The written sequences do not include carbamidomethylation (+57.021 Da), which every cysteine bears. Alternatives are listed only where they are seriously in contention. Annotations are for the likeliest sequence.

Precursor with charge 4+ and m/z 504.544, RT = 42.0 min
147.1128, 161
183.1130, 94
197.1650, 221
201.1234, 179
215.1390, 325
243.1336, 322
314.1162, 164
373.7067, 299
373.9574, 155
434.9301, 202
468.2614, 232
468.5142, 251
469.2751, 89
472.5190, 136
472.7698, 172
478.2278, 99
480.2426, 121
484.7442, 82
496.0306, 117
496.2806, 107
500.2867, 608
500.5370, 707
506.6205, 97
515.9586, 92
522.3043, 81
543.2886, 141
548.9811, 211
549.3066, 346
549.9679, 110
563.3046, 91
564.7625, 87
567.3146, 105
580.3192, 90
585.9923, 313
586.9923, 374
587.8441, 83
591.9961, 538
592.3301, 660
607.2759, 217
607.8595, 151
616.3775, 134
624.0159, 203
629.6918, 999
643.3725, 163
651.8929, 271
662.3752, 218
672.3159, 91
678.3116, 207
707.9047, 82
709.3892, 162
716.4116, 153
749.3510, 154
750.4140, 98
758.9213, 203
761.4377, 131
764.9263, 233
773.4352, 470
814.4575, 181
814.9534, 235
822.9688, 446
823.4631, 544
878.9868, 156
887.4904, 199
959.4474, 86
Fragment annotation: y1 (147.1128) | y10^3+ (434.9301) | y15^4+ (472.5190) | y15^4+ 13C (472.7698) | parent-NH3^4+ (500.2867) | parent-NH3^4+ 13C (500.5370) | y12^3+ (515.9586) | y13^3+ (548.9811) | b5-NH3 (567.3146) | y14^3+ (591.9961) | y14^3+ 13C (592.3301) | y9-NH3^2+ (607.8595) | y9^2+ (616.3775) | y15^3+ (629.6918) | y10-NH3^2+ (643.3725) | y10^2+ (651.8929) | y11-NH3^2+ (707.9047) | y11^2+ (716.4116) | y12-NH3^2+ (764.9263) | y12^2+ (773.4352) | y13-NH3^2+ (814.4575) | y13-NH3^2+ 13C (814.9534) | y13^2+ (822.9688) | y13^2+ 13C (823.4631) | y14^2+ (887.4904)
Potential peptides:
1) KLEVNEAELLRRRNFK 99%
Modified residues: none
Elemental formula: C88H151N29O25
Calculated monoisotopic mass: 2014.1436 Da
Species: Homo sapiens
Order taken from the database: E8-F15

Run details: The material is from Homo sapiens. Sample conditions: strain: U2OS; treatment: hydroxyurea; time: 24 h; extract: His10-SUMO-2 conjugate purification (denaturing). Proteins were subjected to digestion with trypsin. The fragmentation method was HCD.